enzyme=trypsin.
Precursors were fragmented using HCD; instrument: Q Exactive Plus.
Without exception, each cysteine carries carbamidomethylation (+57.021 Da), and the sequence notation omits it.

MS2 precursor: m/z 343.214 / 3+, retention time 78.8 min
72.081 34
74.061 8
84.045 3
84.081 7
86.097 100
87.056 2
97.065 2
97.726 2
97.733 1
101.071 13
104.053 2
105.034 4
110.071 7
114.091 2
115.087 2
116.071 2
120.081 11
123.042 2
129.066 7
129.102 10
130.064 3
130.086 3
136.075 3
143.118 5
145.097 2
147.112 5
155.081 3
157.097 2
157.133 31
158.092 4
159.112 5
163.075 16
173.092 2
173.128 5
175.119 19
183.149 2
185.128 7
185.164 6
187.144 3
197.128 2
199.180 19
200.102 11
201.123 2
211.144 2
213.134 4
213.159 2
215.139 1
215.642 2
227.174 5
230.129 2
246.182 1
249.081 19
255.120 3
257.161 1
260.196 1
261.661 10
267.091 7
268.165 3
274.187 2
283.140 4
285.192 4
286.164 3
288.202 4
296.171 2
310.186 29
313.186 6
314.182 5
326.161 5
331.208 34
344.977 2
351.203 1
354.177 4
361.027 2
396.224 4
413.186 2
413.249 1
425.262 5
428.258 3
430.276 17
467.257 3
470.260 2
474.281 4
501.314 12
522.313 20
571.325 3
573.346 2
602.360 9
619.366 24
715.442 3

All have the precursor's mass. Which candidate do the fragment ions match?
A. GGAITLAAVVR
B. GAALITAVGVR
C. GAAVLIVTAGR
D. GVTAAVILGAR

B, i.e. GAALITAVGVR. Matching the b and y ions to the spectrum gives 2 for A, 11 for B, 3 for C and 2 for D.

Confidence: 99%
Identified fragments: [(175.119, "y1"), (274.187, "y2"), (331.208, "y3"), (430.276, "y4"), (215.642, "y4++"), (501.314, "y5"), (602.360, "y6"), (715.442, "y7"), (129.066, "b2"), (200.102, "b3"), (313.186, "b4"), (158.092, "y1-NH3"), (257.161, "y2-NH3"), (314.182, "y3-NH3"), (413.249, "y4-NH3"), (101.071, "a2"), (285.192, "a4"), (129.102, "int. VG-CO"), (145.097, "int. TA-CO"), (155.081, "int. TA-H2O"), (157.097, "int. VG"), (157.133, "int. AL-CO"), (173.092, "int. TA"), (185.128, "int. AL"), (187.144, "int. IT-CO"), (197.128, "int. IT-H2O"), (199.180, "int. LI-CO"), (215.139, "int. IT"), (227.174, "int. LI"), (72.081, "imm(V)"), (74.061, "imm(T)"), (86.097, "imm(L/I)")]